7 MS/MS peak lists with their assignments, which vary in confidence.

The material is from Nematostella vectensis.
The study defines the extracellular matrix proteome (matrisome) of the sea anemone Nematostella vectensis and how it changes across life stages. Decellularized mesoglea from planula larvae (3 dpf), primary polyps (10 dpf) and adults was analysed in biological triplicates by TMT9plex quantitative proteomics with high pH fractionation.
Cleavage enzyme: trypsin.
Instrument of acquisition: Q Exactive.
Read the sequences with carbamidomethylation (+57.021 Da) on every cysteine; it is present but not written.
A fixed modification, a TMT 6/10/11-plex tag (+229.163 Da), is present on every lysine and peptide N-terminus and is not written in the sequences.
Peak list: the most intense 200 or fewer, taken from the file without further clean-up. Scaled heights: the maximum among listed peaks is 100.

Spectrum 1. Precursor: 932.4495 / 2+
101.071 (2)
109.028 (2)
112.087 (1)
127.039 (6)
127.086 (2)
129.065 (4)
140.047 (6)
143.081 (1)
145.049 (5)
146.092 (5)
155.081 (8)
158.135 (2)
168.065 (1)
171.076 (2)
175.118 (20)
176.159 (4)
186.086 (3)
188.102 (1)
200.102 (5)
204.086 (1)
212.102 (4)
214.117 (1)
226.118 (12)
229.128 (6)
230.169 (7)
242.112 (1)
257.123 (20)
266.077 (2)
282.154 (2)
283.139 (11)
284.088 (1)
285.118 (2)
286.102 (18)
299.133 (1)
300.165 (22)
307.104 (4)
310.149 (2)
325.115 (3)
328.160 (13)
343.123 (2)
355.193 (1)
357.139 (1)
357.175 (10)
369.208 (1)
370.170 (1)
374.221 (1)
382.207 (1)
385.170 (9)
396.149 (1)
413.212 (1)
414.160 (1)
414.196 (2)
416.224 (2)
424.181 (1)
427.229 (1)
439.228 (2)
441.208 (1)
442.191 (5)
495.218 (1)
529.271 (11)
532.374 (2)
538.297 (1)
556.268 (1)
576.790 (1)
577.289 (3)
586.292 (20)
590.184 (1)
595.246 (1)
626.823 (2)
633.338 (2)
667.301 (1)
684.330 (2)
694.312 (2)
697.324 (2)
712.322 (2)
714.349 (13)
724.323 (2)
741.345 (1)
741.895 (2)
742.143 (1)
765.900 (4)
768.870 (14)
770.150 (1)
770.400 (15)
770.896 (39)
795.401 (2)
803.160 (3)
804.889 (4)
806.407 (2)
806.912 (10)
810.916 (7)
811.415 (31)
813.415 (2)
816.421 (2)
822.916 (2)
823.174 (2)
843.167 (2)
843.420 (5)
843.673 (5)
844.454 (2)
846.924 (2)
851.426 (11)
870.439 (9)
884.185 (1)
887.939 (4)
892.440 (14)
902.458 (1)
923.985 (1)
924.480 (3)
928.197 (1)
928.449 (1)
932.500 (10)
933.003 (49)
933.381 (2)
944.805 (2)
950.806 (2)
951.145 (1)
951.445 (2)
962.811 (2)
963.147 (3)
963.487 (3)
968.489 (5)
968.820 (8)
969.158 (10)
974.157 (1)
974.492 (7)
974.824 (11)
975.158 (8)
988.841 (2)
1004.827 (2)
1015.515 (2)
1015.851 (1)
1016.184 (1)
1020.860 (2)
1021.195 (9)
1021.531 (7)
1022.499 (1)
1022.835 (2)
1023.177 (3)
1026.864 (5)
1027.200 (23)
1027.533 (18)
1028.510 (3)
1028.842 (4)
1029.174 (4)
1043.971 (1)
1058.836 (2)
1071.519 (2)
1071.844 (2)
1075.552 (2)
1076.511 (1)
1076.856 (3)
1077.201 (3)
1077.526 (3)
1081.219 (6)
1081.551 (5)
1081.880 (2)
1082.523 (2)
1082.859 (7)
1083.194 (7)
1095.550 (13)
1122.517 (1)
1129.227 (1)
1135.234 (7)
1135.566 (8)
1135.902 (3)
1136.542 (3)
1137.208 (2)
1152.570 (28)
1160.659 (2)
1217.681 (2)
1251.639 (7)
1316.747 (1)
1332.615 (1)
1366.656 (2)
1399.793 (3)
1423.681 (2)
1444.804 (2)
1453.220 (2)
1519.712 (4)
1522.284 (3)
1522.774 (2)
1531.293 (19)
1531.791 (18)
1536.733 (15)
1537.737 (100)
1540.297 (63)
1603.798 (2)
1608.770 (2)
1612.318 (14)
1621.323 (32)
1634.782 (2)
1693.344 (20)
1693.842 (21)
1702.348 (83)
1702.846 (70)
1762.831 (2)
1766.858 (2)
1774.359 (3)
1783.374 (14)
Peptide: none found
Neutral mass: 1862.884 Da

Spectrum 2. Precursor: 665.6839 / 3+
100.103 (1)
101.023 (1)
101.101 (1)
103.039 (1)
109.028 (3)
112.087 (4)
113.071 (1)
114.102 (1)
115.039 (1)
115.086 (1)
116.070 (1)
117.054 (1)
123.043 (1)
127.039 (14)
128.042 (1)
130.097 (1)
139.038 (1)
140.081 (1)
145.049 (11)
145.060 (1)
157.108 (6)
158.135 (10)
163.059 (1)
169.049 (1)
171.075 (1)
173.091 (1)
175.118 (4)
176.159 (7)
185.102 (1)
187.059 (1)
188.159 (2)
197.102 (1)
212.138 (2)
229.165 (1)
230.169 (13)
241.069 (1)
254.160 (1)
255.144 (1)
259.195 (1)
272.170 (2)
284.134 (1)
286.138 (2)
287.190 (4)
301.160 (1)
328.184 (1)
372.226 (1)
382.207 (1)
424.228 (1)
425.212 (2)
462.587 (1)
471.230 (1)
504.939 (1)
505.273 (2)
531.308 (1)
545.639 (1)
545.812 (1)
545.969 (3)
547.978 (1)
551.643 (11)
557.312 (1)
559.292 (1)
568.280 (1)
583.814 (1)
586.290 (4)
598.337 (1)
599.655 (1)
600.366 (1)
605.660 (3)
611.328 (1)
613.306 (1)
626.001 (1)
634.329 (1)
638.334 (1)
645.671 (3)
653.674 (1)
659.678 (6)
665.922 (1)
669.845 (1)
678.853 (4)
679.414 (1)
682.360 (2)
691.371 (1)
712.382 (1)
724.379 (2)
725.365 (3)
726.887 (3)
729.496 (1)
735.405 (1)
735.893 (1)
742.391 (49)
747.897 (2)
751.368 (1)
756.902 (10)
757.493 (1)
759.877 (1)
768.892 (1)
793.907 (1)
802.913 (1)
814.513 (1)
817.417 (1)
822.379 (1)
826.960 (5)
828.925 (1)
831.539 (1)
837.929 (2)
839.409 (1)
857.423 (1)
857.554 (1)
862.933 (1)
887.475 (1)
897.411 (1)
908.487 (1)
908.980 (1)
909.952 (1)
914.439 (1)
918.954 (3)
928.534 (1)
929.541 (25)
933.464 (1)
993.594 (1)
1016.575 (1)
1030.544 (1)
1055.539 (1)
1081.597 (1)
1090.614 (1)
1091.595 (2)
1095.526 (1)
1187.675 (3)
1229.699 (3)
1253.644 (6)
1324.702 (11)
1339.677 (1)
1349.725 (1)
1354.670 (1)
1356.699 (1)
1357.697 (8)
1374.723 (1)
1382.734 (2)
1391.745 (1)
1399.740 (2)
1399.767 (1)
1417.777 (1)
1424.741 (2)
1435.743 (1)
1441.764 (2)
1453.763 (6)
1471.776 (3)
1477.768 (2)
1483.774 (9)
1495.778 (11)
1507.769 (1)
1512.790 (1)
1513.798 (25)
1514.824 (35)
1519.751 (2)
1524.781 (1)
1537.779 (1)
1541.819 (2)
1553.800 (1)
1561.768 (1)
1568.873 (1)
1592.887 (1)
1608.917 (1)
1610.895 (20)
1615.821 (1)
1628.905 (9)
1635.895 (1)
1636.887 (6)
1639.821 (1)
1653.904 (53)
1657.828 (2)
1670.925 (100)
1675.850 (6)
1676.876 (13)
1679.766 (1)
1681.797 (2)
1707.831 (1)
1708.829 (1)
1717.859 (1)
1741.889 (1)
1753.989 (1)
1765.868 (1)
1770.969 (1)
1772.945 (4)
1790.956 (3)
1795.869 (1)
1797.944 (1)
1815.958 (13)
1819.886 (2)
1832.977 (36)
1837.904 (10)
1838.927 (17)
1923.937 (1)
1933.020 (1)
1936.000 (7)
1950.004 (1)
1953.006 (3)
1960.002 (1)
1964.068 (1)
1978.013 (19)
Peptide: no peptide assigned
Neutral mass: 1994.030 Da

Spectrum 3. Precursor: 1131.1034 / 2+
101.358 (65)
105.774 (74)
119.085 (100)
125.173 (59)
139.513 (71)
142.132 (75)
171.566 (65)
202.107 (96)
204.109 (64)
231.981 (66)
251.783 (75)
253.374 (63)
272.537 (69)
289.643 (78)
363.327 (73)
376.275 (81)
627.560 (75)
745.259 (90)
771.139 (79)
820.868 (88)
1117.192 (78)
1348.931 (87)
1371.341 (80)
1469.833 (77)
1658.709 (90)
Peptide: unknown
Neutral mass: 2260.192 Da

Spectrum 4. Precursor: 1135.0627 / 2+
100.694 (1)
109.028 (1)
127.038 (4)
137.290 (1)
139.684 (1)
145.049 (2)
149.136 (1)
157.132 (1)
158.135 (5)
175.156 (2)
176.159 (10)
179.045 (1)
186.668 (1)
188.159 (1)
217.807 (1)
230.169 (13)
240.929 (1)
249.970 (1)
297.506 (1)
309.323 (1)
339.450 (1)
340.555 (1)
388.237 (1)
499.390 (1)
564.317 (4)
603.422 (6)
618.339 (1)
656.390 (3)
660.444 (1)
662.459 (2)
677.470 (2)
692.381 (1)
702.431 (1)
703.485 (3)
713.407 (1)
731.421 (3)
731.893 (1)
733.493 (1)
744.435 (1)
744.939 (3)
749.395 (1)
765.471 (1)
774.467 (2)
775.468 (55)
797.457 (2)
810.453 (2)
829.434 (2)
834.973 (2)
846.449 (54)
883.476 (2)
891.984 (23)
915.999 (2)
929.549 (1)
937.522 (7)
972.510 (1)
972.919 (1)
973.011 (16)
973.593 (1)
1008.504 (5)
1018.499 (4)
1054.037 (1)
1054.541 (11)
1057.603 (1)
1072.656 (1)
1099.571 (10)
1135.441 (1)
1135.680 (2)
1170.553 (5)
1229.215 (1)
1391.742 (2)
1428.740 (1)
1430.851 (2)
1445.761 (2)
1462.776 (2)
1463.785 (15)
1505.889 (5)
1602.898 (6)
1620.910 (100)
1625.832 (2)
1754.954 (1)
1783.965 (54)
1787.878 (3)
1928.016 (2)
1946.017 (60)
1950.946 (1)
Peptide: not identified
Neutral mass: 2268.111 Da

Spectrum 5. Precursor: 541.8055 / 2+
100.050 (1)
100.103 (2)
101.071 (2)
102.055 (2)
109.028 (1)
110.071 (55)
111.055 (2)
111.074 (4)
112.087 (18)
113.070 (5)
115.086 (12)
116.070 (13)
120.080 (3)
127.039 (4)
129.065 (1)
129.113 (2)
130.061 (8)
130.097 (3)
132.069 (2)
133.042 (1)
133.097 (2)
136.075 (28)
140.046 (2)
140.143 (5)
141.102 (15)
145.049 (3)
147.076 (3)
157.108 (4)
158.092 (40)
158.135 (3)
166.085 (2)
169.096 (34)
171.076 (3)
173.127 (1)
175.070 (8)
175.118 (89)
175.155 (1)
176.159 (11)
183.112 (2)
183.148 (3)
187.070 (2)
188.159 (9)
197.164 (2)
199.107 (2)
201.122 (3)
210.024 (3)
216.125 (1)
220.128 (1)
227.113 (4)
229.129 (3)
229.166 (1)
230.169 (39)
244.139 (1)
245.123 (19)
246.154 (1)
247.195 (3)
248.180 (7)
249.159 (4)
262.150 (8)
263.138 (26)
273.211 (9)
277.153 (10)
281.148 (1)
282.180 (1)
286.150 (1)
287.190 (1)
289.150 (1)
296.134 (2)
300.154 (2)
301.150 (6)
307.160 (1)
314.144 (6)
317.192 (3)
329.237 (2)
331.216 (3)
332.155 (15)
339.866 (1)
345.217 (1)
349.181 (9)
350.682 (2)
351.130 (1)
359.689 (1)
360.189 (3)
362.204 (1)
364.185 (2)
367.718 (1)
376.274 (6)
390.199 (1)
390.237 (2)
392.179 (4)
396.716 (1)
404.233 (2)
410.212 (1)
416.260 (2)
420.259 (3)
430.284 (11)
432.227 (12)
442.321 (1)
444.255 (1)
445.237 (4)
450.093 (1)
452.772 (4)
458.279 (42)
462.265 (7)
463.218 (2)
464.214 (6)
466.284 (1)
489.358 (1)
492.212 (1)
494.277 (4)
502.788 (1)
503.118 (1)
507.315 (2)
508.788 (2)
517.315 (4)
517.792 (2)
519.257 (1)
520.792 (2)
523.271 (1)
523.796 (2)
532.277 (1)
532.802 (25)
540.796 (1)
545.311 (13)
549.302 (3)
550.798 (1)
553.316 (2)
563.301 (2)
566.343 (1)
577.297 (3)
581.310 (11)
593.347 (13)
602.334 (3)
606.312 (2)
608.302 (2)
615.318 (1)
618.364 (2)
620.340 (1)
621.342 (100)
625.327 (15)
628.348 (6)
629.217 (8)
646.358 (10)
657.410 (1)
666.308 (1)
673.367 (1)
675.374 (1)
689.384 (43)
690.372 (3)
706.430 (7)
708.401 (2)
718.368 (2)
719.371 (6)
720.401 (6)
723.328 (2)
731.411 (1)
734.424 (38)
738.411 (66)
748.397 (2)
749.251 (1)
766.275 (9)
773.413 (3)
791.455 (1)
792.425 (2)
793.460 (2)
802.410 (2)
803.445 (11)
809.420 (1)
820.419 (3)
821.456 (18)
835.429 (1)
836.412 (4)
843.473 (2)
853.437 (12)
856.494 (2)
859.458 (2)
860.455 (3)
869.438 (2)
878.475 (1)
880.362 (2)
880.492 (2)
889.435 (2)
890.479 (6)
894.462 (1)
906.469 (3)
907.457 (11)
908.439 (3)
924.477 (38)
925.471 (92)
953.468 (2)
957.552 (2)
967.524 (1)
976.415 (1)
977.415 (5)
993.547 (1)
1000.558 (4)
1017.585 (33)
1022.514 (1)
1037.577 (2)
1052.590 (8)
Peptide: DLYISSR
Confidence: fairly high
Other possibilities: none
Precursor mass error: -0.6 ppm | Taxon: Nematostella vectensis | Neutral mass: 1081.596 Da
What each peak is:
  112.087 imm. R-17
  129.113 imm. R
  136.075 imm. Y
  147.076 int SS-28
  157.108 y1-18
  158.092 y1-17
  173.127 int IS-28
  175.070 int SS
  175.118 y1
  183.112 int IS-18
  201.122 int IS
  230.169 cleaved tag
  244.139 y2-18
  245.123 y2-17
  249.159 int LY-28
  262.150 y2
  277.153 int LY
  332.155 y3-17
  349.181 y3
  364.185 int YIS
  390.237 int LYI
  430.284 a2
  444.255 y4-18
  445.237 y4-17
  458.279 b2
  462.265 y4
  532.802 precursor-18^2
  593.347 a3
  608.302 y5-17
  621.342 b3
  625.327 y5
  706.430 a4
  720.401 y6-18
  734.424 b4
  738.411 y6
  793.460 a5
  803.445 b5-18
  821.456 b5
  890.479 b6-18

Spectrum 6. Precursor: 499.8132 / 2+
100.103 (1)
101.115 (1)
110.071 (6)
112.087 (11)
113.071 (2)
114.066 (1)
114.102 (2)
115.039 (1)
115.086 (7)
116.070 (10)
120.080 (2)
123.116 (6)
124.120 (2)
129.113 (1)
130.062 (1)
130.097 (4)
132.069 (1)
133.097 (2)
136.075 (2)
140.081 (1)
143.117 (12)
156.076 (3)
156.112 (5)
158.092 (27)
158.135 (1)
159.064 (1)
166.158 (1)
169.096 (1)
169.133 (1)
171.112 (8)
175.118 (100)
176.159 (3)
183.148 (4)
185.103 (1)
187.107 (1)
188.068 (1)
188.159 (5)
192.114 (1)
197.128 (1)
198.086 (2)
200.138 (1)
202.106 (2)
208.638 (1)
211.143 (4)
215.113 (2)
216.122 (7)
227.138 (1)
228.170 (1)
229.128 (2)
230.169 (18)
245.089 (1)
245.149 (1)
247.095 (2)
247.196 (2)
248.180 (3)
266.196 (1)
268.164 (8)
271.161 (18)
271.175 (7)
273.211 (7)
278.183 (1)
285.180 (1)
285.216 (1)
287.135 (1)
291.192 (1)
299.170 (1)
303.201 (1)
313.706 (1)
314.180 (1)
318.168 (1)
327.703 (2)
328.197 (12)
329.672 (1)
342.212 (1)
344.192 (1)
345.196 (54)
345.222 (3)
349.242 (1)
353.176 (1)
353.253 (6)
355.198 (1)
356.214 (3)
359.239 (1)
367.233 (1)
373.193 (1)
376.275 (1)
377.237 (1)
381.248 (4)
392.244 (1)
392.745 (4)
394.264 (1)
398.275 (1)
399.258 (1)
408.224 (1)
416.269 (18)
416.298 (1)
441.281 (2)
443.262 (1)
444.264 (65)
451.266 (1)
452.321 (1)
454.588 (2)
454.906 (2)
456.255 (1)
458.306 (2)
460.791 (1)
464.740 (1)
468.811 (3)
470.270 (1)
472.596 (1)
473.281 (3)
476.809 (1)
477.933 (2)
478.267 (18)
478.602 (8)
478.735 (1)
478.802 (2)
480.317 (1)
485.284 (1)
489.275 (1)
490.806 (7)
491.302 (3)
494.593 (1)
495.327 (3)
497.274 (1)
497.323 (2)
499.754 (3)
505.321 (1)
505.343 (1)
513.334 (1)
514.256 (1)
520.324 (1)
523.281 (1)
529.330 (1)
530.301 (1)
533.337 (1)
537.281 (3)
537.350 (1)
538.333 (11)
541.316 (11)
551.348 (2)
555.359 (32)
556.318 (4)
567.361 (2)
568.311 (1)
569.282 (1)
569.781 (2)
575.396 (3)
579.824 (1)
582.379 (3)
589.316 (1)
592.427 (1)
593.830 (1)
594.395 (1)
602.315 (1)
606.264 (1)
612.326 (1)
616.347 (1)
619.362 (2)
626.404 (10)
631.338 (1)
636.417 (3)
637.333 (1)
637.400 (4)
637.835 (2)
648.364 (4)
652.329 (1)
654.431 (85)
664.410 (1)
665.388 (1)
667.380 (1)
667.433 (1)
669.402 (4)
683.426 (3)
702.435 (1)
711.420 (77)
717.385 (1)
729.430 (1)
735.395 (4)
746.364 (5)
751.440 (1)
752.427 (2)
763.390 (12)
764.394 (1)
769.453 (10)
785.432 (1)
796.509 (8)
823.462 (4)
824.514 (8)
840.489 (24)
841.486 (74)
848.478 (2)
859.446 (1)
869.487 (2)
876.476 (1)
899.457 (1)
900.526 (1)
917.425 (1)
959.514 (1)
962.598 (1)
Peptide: DVPLGIR
Confidence: fairly high
Other possibilities: none
Precursor mass error: -0.5 ppm | Neutral mass: 997.612 Da
What each peak is:
  112.087 imm. R-17
  129.113 imm. R
  143.117 int LG-28
  158.092 y1-17
  169.133 int VP-28
  171.112 int LG
  175.118 y1
  183.148 int PL-28
  197.128 int VP
  211.143 int PL
  230.169 cleaved tag
  268.164 int PLG
  271.175 y2-17
  278.183 y5^2
  328.197 y3-17
  345.196 b1
  345.222 y3
  367.233 int VPLG
  381.248 int PLGI
  416.269 a2
  441.281 y4-17
  444.264 b2
  458.306 y4
  490.806 precursor-18^2
  538.333 y5-17
  541.316 b3
  555.359 y5
  637.400 y6-17
  654.431 y6
  683.426 a5
  711.420 b5

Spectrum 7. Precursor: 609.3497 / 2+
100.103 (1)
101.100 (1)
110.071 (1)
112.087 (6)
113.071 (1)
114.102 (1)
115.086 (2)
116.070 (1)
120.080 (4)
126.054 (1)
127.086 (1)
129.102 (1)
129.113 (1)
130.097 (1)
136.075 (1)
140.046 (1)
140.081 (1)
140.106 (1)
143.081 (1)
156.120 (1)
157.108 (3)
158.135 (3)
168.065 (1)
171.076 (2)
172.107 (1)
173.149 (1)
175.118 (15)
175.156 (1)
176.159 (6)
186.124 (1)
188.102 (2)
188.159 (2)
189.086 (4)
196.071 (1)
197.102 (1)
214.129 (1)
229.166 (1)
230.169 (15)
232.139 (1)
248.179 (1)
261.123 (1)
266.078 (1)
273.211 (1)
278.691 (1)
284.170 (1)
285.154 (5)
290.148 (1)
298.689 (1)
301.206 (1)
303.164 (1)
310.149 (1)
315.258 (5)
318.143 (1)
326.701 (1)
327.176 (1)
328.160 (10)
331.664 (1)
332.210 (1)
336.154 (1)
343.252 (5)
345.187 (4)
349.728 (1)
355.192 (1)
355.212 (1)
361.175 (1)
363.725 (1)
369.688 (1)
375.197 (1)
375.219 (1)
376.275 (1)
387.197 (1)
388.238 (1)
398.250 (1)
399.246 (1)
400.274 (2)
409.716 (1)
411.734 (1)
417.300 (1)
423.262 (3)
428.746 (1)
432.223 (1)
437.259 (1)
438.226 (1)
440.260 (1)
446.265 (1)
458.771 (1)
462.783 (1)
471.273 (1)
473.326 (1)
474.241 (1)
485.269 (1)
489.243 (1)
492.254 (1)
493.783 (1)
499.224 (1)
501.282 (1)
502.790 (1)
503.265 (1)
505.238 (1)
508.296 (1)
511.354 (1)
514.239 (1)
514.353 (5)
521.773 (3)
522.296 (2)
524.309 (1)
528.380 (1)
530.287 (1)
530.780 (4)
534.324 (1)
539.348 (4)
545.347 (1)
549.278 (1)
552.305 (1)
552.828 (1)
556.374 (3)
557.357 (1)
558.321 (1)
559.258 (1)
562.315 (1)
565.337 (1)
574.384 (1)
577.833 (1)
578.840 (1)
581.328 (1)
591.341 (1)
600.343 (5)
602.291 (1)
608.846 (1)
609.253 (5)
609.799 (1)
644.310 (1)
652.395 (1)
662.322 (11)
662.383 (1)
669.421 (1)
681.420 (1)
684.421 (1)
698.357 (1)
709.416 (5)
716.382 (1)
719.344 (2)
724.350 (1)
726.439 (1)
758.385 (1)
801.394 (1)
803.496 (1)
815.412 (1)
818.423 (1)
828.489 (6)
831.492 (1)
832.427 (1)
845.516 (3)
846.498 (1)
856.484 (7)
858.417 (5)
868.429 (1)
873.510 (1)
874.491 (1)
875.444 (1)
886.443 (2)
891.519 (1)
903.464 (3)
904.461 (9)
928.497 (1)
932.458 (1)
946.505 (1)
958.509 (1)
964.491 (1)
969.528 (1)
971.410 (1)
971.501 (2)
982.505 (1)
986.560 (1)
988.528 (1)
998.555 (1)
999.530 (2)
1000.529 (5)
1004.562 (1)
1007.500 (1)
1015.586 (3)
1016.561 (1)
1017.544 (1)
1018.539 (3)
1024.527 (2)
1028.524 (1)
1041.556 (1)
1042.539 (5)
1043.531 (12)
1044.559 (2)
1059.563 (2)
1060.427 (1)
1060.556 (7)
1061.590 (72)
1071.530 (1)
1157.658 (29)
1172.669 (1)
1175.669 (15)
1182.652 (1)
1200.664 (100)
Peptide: no confident match
Neutral mass: 1216.685 Da